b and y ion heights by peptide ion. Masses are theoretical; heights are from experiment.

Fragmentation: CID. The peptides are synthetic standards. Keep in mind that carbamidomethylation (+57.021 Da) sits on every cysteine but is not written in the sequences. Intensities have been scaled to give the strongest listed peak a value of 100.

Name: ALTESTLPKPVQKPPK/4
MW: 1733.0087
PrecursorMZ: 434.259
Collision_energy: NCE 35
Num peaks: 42
147.113 1 y1
157.109 5 y4(3+)
171.113 1 y3(2+)
185.128 5 b2
235.160 1 y4(2+)
244.166 1 y2
265.169 1 y7(3+)
286.176 1 b3
299.190 1 y5(2+)
340.218 5 y9(3+)
341.218 3 y3
348.724 1 y6(2+)
377.913 1 y10(3+)
397.250 2 y7(2+)
411.596 1 y11(3+)
415.219 1 b4
440.606 1 y12(3+)
461.298 1 y8(2+)
469.313 1 y4
471.269 1 b9(2+)
483.621 4 y13(3+)
497.624 2 b14(3+)
502.251 1 b5
509.824 17 y9(2+)
517.303 100 y14(3+)
519.795 1 b10(2+)
529.975 3 b15(3+)
554.998 3 y15(3+)
566.366 1 y10(2+)
569.329 1 b11(2+)
597.372 1 y5
603.298 1 b6
616.890 1 y11(2+)
633.359 1 b12(2+)
660.406 4 y12(2+)
696.440 1 y6
697.406 1 b13(2+)
745.932 1 b14(2+)
775.451 1 y14(2+)
793.493 1 y7
794.459 1 b15(2+)
813.435 1 b8

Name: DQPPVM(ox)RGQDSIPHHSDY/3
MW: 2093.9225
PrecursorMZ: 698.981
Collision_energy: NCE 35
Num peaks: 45
244.093 5 b2
261.103 1 y4(2+)
297.108 1 y2
329.633 1 y5(2+)
341.146 1 b3
378.159 1 y6(2+)
384.140 1 y3
434.701 1 y7(2+)
438.198 1 b4
449.216 1 b8(2+)
478.217 1 y8(2+)
513.245 1 b9(2+)
521.199 1 y4
535.731 1 y9(2+)
537.267 1 b5
570.759 1 b10(2+)
599.760 1 y10(2+)
614.275 1 b11(2+)
628.271 1 y11(2+)
658.258 1 y5
670.817 3 b12(2+)
684.302 1 b6
719.343 1 b13(2+)
755.311 7 y6
779.839 1 y13(2+)
787.873 1 b14(2+)
829.373 1 y14(2+)
840.403 1 b7
856.402 1 b15(2+)
868.395 1 y7
877.899 8 y15(2+)
897.425 1 b8
899.918 1 b16(2+)
926.426 100 y16(2+)
955.427 1 y8
957.432 1 b17(2+)
990.455 1 y17(2+)
1025.483 1 b9
1070.454 1 y9
1140.510 1 b10
1198.512 1 y10
1227.542 1 b11
1255.534 1 y11
1340.626 1 b12
1411.635 1 y12

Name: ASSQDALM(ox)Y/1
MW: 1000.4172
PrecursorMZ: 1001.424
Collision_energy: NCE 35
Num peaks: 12
329.117 11 y2
374.167 2 b4
442.201 22 y3
489.194 11 b5
513.238 11 y4
560.231 16 b6
628.265 29 y5
673.315 72 b7
756.323 56 y6
820.351 100 b8
843.355 35 y7
930.387 4 y8

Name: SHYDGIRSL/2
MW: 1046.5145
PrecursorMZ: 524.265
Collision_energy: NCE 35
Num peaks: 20
219.134 1 y2
225.098 61 b2
273.174 1 y5(2+)
337.151 1 b6(2+)
375.235 7 y3
388.162 27 b3
412.219 1 y7(2+)
415.201 8 b7(2+)
458.717 18 b8(2+)
480.749 18 y8(2+)
488.319 5 y4
503.188 13 b4
545.341 29 y5
560.210 2 b5
660.367 43 y6
673.294 7 b6
823.431 100 y7
829.395 1 b7
916.427 2 b8
960.490 1 y8

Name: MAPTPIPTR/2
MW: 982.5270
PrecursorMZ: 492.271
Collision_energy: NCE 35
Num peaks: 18
175.119 1 y1
203.085 2 b2
276.167 1 y2
292.182 1 y5(2+)
300.138 1 b3
342.706 1 y6(2+)
373.219 2 y3
391.232 100 y7(2+)
401.185 3 b4
426.751 1 y8(2+)
486.303 1 y4
583.356 11 y5
611.322 2 b6
684.404 1 y6
708.375 1 b7
781.457 8 y7
809.423 1 b8
852.494 1 y8

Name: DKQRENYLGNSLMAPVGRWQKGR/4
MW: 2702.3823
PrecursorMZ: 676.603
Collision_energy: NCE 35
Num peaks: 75
225.463 1 y5(3+)
232.140 1 y2
244.129 3 b2
312.151 3 b7(3+)
329.169 2 b5(2+)
329.526 2 y8(3+)
349.845 1 b8(3+)
360.235 3 y3
361.877 1 y9(3+)
372.188 2 b3
385.556 1 y10(3+)
386.191 2 b6(2+)
429.236 3 y11(3+)
444.252 4 y7(2+)
466.931 5 y12(3+)
467.723 4 b7(2+)
473.572 3 b12(3+)
488.294 9 y4
493.786 4 y8(2+)
517.252 3 b13(3+)
524.265 21 b8(2+)
528.289 5 b4
542.312 38 y9(2+)
552.963 12 y15(3+)
573.282 6 b15(3+)
577.831 21 y10(2+)
590.658 19 y16(3+)
606.305 21 b16(3+)
609.797 18 b10(2+)
625.312 12 b17(3+)
643.351 99 y11(2+)
653.313 17 b11(2+)
657.331 19 b5
699.893 48 y12(2+)
709.855 16 b12(2+)
739.372 6 b19(3+)
743.409 36 y13(2+)
771.374 8 b6
775.375 14 b13(2+)
778.075 11 y20(3+)
782.059 8 b20(3+)
800.430 30 y14(2+)
820.761 44 y21(3+)
824.757 8 b21(3+)
828.941 100 y15(2+)
843.764 5 b22(3+)
859.420 4 b15(2+)
863.459 7 y22(3+)
885.483 23 y16(2+)
887.496 4 y7
934.438 5 b7
937.465 5 b17(2+)
967.015 4 y17(2+)
986.564 1 y8
1015.515 1 b18(2+)
1024.036 2 y18(2+)
1047.522 3 b8
1083.617 1 y9
1088.558 1 y19(2+)
1104.543 3 b9
1108.555 1 b19(2+)
1154.654 1 y10
1166.608 1 y20(2+)
1172.584 1 b20(2+)
1218.586 1 b10
1230.637 1 y21(2+)
1236.632 1 b21(2+)
1285.695 1 y11
1294.685 1 y22(2+)
1305.618 1 b11
1418.702 1 b12
1485.811 1 y13
1549.743 1 b13
1620.780 1 b14
1816.901 1 b16

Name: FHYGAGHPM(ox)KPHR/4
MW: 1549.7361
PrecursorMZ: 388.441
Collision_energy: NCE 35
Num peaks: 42
137.082 1 y3(3+)
143.071 1 b2(2+)
175.119 8 y1
179.780 1 y4(3+)
205.119 4 y3(2+)
253.113 1 b4(2+)
257.450 5 b7(3+)
261.143 5 y6(3+)
269.166 3 y4(2+)
285.135 48 b2
288.632 1 b5(2+)
306.829 3 y7(3+)
312.178 5 y2
325.836 1 y8(3+)
338.813 1 b9(3+)
342.684 2 y5(2+)
349.515 2 y9(3+)
368.522 29 y10(3+)
381.512 2 b10(3+)
391.211 4 y6(2+)
409.231 16 y3
413.862 1 b11(3+)
422.877 100 y11(3+)
434.198 1 b8(2+)
448.198 10 b3
459.549 8 b12(3+)
459.740 8 y7(2+)
468.563 23 y12(3+)
488.251 6 y8(2+)
505.219 1 b4
507.716 1 b9(2+)
523.769 12 y9(2+)
537.326 7 y4
552.280 31 y10(2+)
571.764 2 b10(2+)
576.257 1 b5
620.290 1 b11(2+)
633.278 8 b6
684.361 1 y5
702.341 1 y12(2+)
770.337 2 b7
781.414 1 y6

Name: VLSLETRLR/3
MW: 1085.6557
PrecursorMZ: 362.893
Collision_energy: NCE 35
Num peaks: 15
175.119 1 y1
213.160 18 b2
273.180 7 y4(2+)
288.203 1 y2
300.192 1 b3
337.701 1 y5(2+)
394.243 2 y6(2+)
400.237 1 b7(2+)
413.276 1 b4
437.759 100 y7(2+)
444.304 1 y3
494.301 21 y8(2+)
542.318 1 b5
643.366 1 b6
674.394 1 y5

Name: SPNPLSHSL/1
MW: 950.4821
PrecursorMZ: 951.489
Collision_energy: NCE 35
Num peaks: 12
299.135 1 b3
356.193 6 y3
396.188 1 b4
443.225 13 y4
509.272 9 b5
556.309 2 y5
596.304 9 b6
653.362 100 y6
733.363 38 b7
767.405 46 y7
820.395 51 b8
864.457 6 y8

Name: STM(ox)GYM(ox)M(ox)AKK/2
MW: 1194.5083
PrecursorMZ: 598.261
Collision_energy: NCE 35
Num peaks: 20
189.087 3 b2
275.208 7 y2
320.661 1 y5(2+)
336.122 2 b3
346.245 3 y3
393.144 3 b4
402.193 1 y6(2+)
493.280 9 y4
504.222 100 y8(2+)
525.209 22 b9(2+)
554.745 21 y9(2+)
556.207 8 b5
640.316 16 y5
703.243 3 b6
803.379 5 y6
850.278 2 b7
860.400 40 y7
921.315 7 b8
1007.436 10 y8
1049.410 16 b9

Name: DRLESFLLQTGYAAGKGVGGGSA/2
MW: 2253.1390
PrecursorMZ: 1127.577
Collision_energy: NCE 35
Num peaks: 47
348.151 3 y5
385.219 2 b3
416.220 2 y11(2+)
447.220 4 y6
504.241 8 y7
514.262 9 b4
526.262 2 y13(2+)
601.294 7 b5
632.336 9 y8
689.358 25 y9
697.357 5 y16(2+)
712.364 9 b12(2+)
748.362 11 b6
760.395 16 y10
783.402 2 b14(2+)
827.433 4 y18(2+)
831.432 30 y11
861.446 31 b7
904.471 17 b17(2+)
935.471 2 y20(2+)
954.005 25 b18(2+)
974.531 53 b8
982.515 20 b19(2+)
992.013 8 y21(2+)
994.495 10 y12
1039.537 12 b21(2+)
1051.517 30 y13
1070.063 100 y22(2+)
1083.053 63 b22(2+)
1102.589 57 b9
1152.564 32 y14
1203.637 28 b10
1260.658 11 b11
1280.623 12 y15
1393.707 17 y16
1423.722 30 b12
1494.759 26 b13
1506.791 9 y17
1565.796 33 b14
1622.817 11 b15
1653.859 3 y18
1740.891 7 y19
1750.912 32 b16
1807.934 2 b17
1869.934 1 y20
1964.024 1 b19
1983.018 1 y21

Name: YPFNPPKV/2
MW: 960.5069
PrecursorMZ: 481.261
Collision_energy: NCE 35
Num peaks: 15
246.181 3 y2
261.123 13 b2
343.234 4 y3
351.203 4 y6(2+)
399.729 100 y7(2+)
408.192 10 b3
422.721 16 b7(2+)
440.287 54 y4
522.235 25 b4
554.330 18 y5
619.287 6 b5
701.398 39 y6
716.340 14 b6
798.451 17 y7
844.435 10 b7